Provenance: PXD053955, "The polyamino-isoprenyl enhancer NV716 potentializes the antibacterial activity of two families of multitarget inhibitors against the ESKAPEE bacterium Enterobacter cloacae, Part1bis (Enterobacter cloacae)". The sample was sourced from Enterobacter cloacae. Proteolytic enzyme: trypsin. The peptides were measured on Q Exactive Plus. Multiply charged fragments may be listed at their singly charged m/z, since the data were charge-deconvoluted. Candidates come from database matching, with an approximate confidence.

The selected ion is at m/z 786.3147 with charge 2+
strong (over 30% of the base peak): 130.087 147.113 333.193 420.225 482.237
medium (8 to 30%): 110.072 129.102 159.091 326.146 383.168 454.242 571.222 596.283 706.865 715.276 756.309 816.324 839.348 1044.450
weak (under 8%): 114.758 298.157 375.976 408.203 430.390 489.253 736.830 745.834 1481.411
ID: STHGVNC(cam)TGSC(triox)SWK, 90%
Monoisotopic mass: 1570.6140 Da
Intensity explained: 87%
Backbone bonds with an ion: 10 of 13
Stretches of unproven order: S1-H3, G9-S10
Ions assigned:
m/z 333.193: y2
m/z 420.225: y3
m/z 147.113: y1
m/z 130.087: y1-NH3
m/z 482.237: b5
m/z 596.283: b6
m/z 715.276: y6
m/z 383.168: b4
m/z 110.072: immonium H
m/z 571.222: y4
m/z 129.102: y1-H2O
m/z 454.242: a5
m/z 756.309: b7
m/z 326.146: b3
m/z 839.348: b8-H2O
m/z 816.324: y7
m/z 159.091: immonium W
m/z 408.203: int(HGVN)